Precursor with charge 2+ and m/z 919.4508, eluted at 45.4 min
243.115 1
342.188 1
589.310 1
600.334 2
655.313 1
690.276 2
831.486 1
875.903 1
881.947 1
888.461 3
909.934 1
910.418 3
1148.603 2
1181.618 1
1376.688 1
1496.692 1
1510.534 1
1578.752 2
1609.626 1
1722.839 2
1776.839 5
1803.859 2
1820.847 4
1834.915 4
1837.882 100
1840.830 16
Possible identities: {"NQVAM[+31.9898]NPTNTVFDAKR": "doubtful"}
Precursor neutral mass: 1836.887 Da
Fragment matches: prec (1837.882), y10 (1148.603), y14-NH3 (1578.752), b6 (690.276), y13 (1496.692)

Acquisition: The sample was taken from Homo sapiens. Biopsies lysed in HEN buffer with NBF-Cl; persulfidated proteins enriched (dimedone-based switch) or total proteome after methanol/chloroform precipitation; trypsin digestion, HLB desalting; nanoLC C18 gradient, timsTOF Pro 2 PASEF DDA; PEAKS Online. Conditions of this sample: material: esophageal biopsy. Peptides were generated by digestion with trypsin. Tandem mass spectra were obtained on timsTOF Pro 2.